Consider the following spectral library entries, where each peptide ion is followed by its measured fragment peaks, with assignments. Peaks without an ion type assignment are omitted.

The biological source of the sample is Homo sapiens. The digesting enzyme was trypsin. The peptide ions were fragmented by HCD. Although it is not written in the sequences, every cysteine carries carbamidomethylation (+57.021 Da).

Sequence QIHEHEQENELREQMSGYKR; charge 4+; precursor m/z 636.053
1) mass=101.072 ab=21.9 ann=a1
2) mass=102.055 ab=9.8 ann=E immonium
3) mass=110.072 ab=100.0 ann=H immonium
4) mass=136.076 ab=12.2 ann=Y immonium
5) mass=175.119 ab=85.0 ann=y1
6) mass=214.155 ab=24.0 ann=a2
7) mass=224.140 ab=23.8 ann=b2-18
8) mass=249.098 ab=34.0 ann=internal HE-18
9) mass=267.108 ab=42.8 ann=internal HE
10) mass=314.153 ab=14.8 ann=b5-18^2
11) mass=314.648 ab=11.1 ann=b5-17^2
12) mass=361.199 ab=10.1 ann=b3-18
13) mass=443.197 ab=13.8 ann=b7-17^2
14) mass=491.228 ab=13.7 ann=b4-17
15) mass=523.303 ab=11.2 ann=y4
16) mass=610.327 ab=32.3 ann=y5
17) mass=628.280 ab=12.6 ann=b5-17
18) mass=631.799 ab=14.1 ann=precursor-17^4
19) mass=634.333 ab=69.7 ann=y10^2
20) mass=678.655 ab=10.9 ann=y16^3
21) mass=698.851 ab=29.0 ann=y11^2
22) mass=755.876 ab=59.9 ann=y12^2
23) mass=757.331 ab=12.6 ann=b6-17
24) mass=811.882 ab=11.2 ann=y13-17^2
25) mass=820.395 ab=57.5 ann=y13^2
26) mass=875.913 ab=34.6 ann=y14-17^2
27) mass=884.418 ab=28.1 ann=y14^2
28) mass=948.941 ab=32.0 ann=y15^2
29) mass=1017.473 ab=24.5 ann=y16^2
30) mass=1082.004 ab=10.4 ann=y17^2
Estimated confidence: 99%